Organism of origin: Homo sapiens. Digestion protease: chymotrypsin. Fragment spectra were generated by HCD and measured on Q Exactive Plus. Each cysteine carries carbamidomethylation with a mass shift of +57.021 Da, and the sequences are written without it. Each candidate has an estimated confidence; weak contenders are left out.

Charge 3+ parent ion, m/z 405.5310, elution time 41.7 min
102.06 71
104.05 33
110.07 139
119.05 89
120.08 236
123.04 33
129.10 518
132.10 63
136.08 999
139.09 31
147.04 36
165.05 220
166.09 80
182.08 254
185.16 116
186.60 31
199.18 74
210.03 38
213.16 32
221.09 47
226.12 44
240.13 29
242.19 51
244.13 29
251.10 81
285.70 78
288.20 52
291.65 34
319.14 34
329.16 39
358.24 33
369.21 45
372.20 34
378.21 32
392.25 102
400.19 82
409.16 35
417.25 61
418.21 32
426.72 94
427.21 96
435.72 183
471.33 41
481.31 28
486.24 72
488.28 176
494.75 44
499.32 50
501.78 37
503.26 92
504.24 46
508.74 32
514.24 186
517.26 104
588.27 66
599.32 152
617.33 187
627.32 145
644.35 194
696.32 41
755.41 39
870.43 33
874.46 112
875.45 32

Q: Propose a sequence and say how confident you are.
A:
* DRGANLKDYY, very strong

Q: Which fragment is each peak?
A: imm Y (136.08), y1 (182.08), b3 (329.16), b7-H2O(2+) (369.21), a4 (372.20), b7(2+) (378.21), b4 (400.19), b8-H2O(2+) (426.72), b8-NH3(2+) (427.21), b8(2+) (435.72), b9-NH3(2+) (508.74), b5 (514.24), b9(2+) (517.26), y4 (588.27), a6 (599.32), b6 (627.32), b7 (755.41)

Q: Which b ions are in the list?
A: b3, b4, b5, b6, b7, b8 and b9.

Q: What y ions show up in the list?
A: y1 and y4.

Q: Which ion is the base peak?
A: m/z 136.08 = imm Y; the immonium ion of tyrosine.

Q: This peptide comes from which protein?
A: ATP-dependent RNA helicase A (DHX9, Q08211), residues 140 to 149.